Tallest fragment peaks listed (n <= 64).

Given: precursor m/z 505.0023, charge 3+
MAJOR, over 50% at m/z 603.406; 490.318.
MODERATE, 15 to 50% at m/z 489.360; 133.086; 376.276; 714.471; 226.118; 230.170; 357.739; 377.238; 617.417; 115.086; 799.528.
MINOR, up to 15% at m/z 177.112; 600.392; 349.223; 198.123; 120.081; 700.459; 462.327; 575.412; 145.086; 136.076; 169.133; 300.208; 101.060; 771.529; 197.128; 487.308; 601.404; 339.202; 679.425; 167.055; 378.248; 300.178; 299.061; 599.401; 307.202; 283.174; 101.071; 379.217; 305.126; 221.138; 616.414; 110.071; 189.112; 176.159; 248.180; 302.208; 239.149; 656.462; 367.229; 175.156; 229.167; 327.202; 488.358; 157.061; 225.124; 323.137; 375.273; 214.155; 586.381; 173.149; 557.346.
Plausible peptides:
* [TMT6plex]-FLLPVPQLK[TMT6plex]	very strong
Modified residues: a TMT 6/10/11-plex tag on the N-terminus and a TMT 6/10/11-plex tag on K9; Share of listed intensity explained: 74%; Bond coverage: 8 of 8; Protein match: Leucine rich alpha-2-glycoprotein 1 (LRG1, A0AAA9TBW3); Location: 123-131; Taxon: Bos taurus; Observed mass: 1511.985 Da
Labelled peaks:
603.41	b3
490.32	b2
489.36	y2
376.28	y1
714.47	y4
226.12	int. PQ
230.17	cleaved tag
357.74	y4++
377.24	b1
617.42	y3
799.53	b5
600.39	y3-NH3
349.22	y4-NH3++
198.12	int. PQ-CO
120.08	imm F
700.46	b4
462.33	a2
575.41	a3
169.13	int. PV-CO
771.53	a5
197.13	int. PV
339.20	int. PQL
101.07	imm Q

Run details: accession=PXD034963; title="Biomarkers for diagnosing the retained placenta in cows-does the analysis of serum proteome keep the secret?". Species: Bos taurus. Conditions of this sample: material: serum; time: 12-24 h after calving; mixed groups: retained placenta and physiologic puerperium samples plus pooled internal standard. Proteins were proteolysed with trypsin. The mass spectrometer was Q Exactive.